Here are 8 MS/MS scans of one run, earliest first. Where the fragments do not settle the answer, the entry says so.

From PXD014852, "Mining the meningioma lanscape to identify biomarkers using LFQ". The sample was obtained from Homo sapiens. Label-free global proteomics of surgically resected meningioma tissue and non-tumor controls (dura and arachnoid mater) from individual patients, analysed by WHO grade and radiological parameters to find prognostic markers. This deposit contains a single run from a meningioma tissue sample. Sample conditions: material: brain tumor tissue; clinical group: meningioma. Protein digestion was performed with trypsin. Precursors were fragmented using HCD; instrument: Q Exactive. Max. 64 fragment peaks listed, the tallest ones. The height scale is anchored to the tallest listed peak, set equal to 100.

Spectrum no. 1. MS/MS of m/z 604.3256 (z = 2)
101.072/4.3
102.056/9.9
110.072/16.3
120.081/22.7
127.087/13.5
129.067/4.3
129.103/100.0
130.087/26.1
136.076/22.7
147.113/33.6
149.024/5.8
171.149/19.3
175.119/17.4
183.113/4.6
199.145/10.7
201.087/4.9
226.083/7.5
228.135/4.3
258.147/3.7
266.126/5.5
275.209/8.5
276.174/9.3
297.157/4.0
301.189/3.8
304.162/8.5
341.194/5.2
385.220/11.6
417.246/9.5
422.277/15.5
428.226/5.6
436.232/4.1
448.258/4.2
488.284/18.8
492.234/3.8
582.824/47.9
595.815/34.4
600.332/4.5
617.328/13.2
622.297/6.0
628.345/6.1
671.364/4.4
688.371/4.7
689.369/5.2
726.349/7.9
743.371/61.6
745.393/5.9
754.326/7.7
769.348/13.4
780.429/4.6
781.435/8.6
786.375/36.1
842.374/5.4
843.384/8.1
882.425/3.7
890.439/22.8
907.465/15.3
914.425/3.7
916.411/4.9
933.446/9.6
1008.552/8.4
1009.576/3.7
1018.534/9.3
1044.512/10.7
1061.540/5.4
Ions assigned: 147.113 is y1, 275.209 is y2, 422.277 is y3, 780.429 is y7, 428.226 is b3, 786.375 is b7, 933.446 is b8, 1061.540 is b9, 129.103 is y1-H2O, 130.087 is y1-NH3, 769.348 is b7-NH3, 916.411 is b8-NH3, 1044.512 is b9-NH3, 595.815 is prec-NH3²⁺, 120.081 is imm F
Rank 1: [+43.0058]-RLDGSVDFKK [likely]

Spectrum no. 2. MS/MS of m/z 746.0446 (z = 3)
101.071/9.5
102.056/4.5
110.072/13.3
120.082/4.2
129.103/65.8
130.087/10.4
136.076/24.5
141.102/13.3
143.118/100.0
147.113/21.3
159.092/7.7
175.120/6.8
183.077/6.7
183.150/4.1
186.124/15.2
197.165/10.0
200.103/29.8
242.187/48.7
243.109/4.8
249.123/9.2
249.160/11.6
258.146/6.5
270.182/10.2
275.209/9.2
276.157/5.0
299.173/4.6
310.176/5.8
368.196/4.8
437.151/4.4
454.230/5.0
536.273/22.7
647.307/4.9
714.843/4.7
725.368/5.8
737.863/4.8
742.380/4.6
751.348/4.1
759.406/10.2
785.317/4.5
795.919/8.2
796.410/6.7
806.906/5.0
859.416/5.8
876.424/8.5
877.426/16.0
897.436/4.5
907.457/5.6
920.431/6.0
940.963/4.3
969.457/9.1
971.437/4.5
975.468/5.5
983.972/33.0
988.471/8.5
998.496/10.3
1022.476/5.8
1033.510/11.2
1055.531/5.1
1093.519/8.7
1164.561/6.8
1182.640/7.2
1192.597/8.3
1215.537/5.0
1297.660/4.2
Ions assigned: 147.113 is y1, 275.209 is y2, 1182.640 is y10, 1297.660 is y11, 795.919 is y14²⁺, 983.972 is y18²⁺, 1033.510 is y19²⁺, 270.182 is b2, 129.103 is y1-H2O, 130.087 is y1-NH3, 737.863 is y13-NH3²⁺, 975.468 is y18-NH3²⁺, 143.118 is a1, 242.187 is a2, 101.071 is imm Q, 102.056 is imm E, 110.072 is imm H, 136.076 is imm Y
Rank 1: [+57.0215]-IVSSSDVGHDEYSTQSLVKK [long shot]

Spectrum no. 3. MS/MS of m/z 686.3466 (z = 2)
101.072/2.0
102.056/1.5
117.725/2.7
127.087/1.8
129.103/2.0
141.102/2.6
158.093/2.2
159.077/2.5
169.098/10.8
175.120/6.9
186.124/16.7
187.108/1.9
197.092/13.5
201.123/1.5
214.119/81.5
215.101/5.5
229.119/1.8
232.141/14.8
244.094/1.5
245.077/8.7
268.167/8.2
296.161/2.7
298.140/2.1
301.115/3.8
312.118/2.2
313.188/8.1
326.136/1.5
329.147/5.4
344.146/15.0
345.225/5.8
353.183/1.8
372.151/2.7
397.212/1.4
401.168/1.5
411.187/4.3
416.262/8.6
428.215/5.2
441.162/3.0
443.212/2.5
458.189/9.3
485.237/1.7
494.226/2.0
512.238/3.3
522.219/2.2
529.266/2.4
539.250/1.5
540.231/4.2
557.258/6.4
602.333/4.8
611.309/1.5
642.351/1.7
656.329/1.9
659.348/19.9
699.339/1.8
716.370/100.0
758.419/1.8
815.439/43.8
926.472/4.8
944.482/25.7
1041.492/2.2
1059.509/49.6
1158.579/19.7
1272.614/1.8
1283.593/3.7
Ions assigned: 175.120 is y1, 232.141 is y2, 345.225 is y3, 416.262 is y4, 602.333 is y5, 659.348 is y6, 716.370 is y7, 815.439 is y8, 944.482 is y9, 1059.509 is y10, 1158.579 is y11, 1272.614 is y12, 214.119 is b2, 313.188 is b3, 428.215 is b4, 557.258 is b5, 656.329 is b6, 158.093 is y1-NH3, 699.339 is y7-NH3, 926.472 is y9-H2O, 1041.492 is y10-H2O, 197.092 is b2-NH3, 296.161 is b3-NH3, 411.187 is b4-NH3, 539.250 is b5-H2O, 540.231 is b5-NH3, 186.124 is a2, 529.266 is a5, 187.108 is internal VD-CO, 201.123 is internal EV-CO, 215.101 is internal VD, 229.119 is internal EV, 244.094 is internal GE[+57.0215], 245.077 is internal DE, 301.115 is internal GGE[+57.0215], 326.136 is internal VDE-H2O, 329.147 is internal NVD, 344.146 is internal VDE, 372.151 is internal GGE[+57.0215]A, 401.168 is internal DEVG, 443.212 is internal VDEV, 458.189 is internal NVDE, 102.056 is imm E
Rank 1: VNVDEVGGE[+57.0215]ALGR [very likely]
PTMs: carbamidomethylation on E9 | Mass error: -0.3 ppm | Explained intensity: 90% | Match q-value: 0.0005 | Source protein: Hemoglobin subunit beta (HBB, P68871) | Location: 19-31

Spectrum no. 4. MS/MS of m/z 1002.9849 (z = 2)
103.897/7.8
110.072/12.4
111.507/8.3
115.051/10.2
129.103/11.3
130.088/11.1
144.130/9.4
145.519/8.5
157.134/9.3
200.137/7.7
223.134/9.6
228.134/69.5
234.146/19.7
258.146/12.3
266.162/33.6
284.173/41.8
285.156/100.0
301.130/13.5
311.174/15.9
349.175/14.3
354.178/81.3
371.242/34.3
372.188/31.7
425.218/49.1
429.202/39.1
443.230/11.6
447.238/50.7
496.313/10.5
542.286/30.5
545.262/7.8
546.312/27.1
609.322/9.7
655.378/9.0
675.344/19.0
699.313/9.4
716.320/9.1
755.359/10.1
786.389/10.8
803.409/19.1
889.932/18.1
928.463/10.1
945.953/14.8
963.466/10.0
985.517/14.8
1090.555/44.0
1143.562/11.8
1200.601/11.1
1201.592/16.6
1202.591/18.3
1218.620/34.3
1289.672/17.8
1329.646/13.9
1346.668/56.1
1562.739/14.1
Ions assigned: 284.173 is y2, 447.238 is y3, 546.312 is y4, 675.344 is y5, 803.409 is y6, 1090.555 is y9, 1218.620 is y10, 1289.672 is y11, 1346.668 is y12, 1562.739 is y14, 945.953 is y18²⁺, 115.051 is b1, 228.134 is b2, 285.156 is b3, 372.188 is b4, 443.230 is b5, 716.320 is b8, 129.103 is y1-H2O, 130.088 is y1-NH3, 266.162 is y2-H2O, 786.389 is y6-NH3, 985.517 is y8-H2O, 1200.601 is y10-H2O, 1201.592 is y10-NH3, 1329.646 is y12-NH3, 354.178 is b4-H2O, 425.218 is b5-H2O, 200.137 is a2, 258.146 is internal IGS, 301.130 is internal YH, 110.072 is imm H, 1202.591 is y10-NH3+i
Rank 1: [+43.0058]-AIGSASEGAQSSLQEVYHK [very likely]
PTMs: carbamylation on the N-terminus | Mass error: +0.2 ppm | Explained intensity: 74% | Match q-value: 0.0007 | Source protein: Proteasome subunit alpha type-5 (PSMA5, P28066) | Location: 169-187

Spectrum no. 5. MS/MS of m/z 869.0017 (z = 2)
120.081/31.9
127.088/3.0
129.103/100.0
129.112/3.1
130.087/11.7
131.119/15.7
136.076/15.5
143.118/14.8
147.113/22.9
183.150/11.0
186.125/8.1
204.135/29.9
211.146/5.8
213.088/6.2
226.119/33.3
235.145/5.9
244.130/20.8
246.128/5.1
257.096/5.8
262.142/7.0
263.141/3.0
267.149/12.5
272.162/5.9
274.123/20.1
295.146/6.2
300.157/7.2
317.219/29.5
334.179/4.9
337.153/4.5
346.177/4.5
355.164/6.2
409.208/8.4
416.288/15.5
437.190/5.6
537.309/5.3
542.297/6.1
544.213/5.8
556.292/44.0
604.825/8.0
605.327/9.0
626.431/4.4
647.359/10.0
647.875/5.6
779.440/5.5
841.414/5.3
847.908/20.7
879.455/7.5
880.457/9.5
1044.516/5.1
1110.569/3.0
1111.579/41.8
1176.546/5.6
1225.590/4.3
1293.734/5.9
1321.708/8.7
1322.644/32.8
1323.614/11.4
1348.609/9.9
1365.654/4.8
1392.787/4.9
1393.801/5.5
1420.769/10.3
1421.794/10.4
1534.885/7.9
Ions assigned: 147.113 is y1, 204.135 is y2, 317.219 is y3, 416.288 is y4, 626.431 is y6, 300.157 is b2, 1111.579 is b9, 556.292 is b9²⁺, 604.825 is b10²⁺, 1321.708 is b11, 1420.769 is b12, 129.103 is y1-H2O, 130.087 is y1-NH3, 186.125 is y2-H2O, 143.118 is a1, 272.162 is a2, 1392.787 is a12, 129.112 is imm R, 605.327 is b10²⁺+i, 1393.801 is a12+i
Rank 1: [+57.0215]-IEEIRLEGNPIVLGK [likely] or IE[+57.0215]EIRLEGNPIVLGK [long shot]

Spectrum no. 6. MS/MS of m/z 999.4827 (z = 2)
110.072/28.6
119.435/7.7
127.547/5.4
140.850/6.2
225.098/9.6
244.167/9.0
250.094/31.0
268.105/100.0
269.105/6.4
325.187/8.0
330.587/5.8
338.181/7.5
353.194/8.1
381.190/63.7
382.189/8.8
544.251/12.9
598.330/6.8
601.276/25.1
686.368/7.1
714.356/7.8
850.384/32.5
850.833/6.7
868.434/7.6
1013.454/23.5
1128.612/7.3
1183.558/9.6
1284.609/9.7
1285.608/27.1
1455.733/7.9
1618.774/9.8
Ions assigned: 850.384 is y7, 1013.454 is y8, 1183.558 is y10, 1284.609 is y11, 268.105 is b2, 381.190 is b3, 544.251 is b4, 601.276 is b5, 714.356 is b6, 250.094 is b2-H2O, 868.434 is b8-H2O, 353.194 is a3, 686.368 is a6, 110.072 is imm H
Rank 1: [+43.0058]-SHLYGITAVYPYC[+57.0215]PTGR [very likely]
PTMs: carbamylation on the N-terminus and carbamidomethylation on C13 | Mass error: +2.2 ppm | Explained intensity: 72% | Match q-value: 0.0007 | Source protein: Nidogen-2 (NID2, Q14112) | Location: 1358-1374

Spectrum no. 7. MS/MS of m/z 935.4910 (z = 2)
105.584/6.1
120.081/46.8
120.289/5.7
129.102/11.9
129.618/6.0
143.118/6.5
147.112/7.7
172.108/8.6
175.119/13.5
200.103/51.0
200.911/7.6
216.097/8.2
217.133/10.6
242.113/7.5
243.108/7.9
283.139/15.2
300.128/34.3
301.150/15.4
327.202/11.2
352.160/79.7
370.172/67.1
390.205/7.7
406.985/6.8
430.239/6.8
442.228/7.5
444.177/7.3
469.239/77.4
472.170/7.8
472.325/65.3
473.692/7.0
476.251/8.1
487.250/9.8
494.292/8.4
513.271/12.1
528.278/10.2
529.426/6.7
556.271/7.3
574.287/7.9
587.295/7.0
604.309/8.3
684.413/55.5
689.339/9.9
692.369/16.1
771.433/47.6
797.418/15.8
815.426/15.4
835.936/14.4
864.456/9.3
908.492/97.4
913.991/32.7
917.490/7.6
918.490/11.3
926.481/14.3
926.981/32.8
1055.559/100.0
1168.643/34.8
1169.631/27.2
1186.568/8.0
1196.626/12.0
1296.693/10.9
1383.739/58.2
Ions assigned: 175.119 is y1, 472.325 is y4, 684.413 is y6, 771.433 is y7, 908.492 is y8, 1055.559 is y9, 528.278 is y9²⁺, 1168.643 is y10, 1296.693 is y11, 1383.739 is y12, 692.369 is y12²⁺, 835.936 is y15²⁺, 200.103 is b2, 301.150 is b3, 487.250 is b5, 574.287 is b6, 815.426 is b8, 1186.568 is b11, 283.139 is b3-H2O, 370.172 is b4-H2O, 469.239 is b5-H2O, 556.271 is b6-H2O, 797.418 is b8-H2O, 172.108 is a2, 926.481 is prec-H2O²⁺, 926.981 is prec-NH3²⁺, 216.097 is internal SQ, 476.251 is internal SQIF, 120.081 is imm F
Rank 1: [+43.0058]-GVTSVSQIFHSPDLAIR [very likely]
PTMs: carbamylation on the N-terminus | Mass error: -3.7 ppm | Explained intensity: 70% | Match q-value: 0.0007 | Source protein: Plasma protease C1 inhibitor (SERPING1, P05155) | Location: 217-233

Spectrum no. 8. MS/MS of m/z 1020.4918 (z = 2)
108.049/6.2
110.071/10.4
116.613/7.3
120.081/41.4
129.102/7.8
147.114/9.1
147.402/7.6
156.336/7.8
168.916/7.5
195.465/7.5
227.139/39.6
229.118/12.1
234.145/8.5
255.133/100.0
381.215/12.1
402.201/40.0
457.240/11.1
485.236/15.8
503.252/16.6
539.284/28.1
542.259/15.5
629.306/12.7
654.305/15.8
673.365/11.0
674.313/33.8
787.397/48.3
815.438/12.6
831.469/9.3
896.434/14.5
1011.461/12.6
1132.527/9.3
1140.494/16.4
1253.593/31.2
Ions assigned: 147.114 is y1, 234.145 is y2, 381.215 is y3, 539.284 is y5, 654.305 is y6, 896.434 is y8, 1011.461 is y9, 1140.494 is y10, 1253.593 is y11, 255.133 is b2, 402.201 is b3, 503.252 is b4, 674.313 is b6, 787.397 is b7, 129.102 is y1-H2O, 485.236 is b4-H2O, 542.259 is b5-H2O, 227.139 is a2, 229.118 is internal DI, 120.081 is imm F
Rank 1: [+26.0157]-LDFTGNLIEDIEDGTFSK [very likely]
PTMs: an acetaldehyde adduct on the N-terminus | Mass error: -2.2 ppm | Explained intensity: 81% | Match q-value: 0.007 | Source protein: Mimecan (OGN, P20774) | Location: 148-165